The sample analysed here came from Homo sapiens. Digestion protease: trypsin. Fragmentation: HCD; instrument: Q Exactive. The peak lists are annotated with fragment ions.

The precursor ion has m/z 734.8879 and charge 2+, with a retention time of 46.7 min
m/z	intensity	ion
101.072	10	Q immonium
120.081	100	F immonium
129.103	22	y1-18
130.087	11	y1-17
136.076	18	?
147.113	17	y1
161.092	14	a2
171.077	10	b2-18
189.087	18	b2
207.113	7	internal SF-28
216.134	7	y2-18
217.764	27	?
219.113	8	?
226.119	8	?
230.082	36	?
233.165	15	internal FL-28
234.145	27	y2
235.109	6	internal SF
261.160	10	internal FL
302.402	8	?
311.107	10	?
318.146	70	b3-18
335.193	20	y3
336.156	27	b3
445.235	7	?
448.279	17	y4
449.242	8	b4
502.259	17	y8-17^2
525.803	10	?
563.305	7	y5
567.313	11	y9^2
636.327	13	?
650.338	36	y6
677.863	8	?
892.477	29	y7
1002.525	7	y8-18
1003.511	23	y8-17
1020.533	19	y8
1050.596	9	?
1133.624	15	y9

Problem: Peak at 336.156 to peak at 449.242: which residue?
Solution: Here the gap is 113.086, a match for leucine or isoleucine (L/I) with its residue mass of 113.084.

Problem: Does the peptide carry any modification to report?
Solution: Yes, it is modified: a diglycine remnant of ubiquitin on K6.

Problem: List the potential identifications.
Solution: TSFLQK[+114.0429]SDLTSK
Confidence: 0.99

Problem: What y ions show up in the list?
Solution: y1, y2, y3, y4, y5, y6, y7, y8 and y9.

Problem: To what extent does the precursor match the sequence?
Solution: Using the theoretical m/z of 734.8857, one obtains an error of +2.9 ppm.

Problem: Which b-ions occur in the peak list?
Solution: b2, b3 and b4.

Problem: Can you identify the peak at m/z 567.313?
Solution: The signal at m/z 567.313 corresponds to y9^2, namely the last 9 residues (LQKSDLTSK), charge 2+.